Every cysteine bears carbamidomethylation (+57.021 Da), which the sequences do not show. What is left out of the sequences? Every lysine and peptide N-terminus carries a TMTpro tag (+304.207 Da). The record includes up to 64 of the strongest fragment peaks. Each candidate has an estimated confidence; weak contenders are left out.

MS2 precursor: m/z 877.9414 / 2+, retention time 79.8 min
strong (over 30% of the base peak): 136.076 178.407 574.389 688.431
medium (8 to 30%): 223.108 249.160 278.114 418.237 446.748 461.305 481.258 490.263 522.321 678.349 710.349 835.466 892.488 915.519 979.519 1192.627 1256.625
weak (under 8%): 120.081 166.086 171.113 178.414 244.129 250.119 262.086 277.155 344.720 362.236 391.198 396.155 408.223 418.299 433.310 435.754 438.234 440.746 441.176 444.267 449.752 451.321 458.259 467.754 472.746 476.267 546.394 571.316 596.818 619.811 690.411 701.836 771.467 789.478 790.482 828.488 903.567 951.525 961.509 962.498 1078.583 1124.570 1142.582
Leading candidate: GVINM[Oxidation]GSYNYLGF
Match confidence: 99%
Runners-up: none close
Mods: oxidation on M5; Chemical formula: C74[13C]7H120N16[15N]2O23S; From protein: Serine palmitoyltransferase 2 (SPTLC2, O15270); Taxon: Homo sapiens; Neutral mass: 1753.868 Da; Peptide ends: one end was not made by the enzyme; Residues whose order the peaks leave open: Y10-L11
Ions assigned: b3 (574.39), Y immonium (136.08), b4 (688.43), b2 (461.31), b7 (979.52), b5 (835.47), b9 (1256.63), b6 (892.49), b9-CH4SO (1192.63), y2 (223.11), b7-CH4SO (915.52), b7-H2O (961.51), a2 (433.31), b8 (1142.58), b1 (362.24), y1 (166.09), b5-CH4SO (771.47), F immonium (120.08), internal-YNY (441.18), a3 (546.39), b6-CH4SO (828.49), b7-NH3 (962.50), b8-CH4SO (1078.58), internal-NYL (391.20), b8-H2O (1124.57), a7 (951.53)

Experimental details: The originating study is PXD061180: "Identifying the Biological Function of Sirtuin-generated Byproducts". Sample organism: Homo sapiens. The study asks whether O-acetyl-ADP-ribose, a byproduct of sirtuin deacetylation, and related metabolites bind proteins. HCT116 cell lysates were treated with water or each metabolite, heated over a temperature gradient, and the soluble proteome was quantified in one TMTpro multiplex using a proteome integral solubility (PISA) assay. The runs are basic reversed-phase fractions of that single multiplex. Proteins were subjected to digestion with trypsin. Peptides were fragmented with HCD and the spectra were recorded on Orbitrap Fusion Lumos.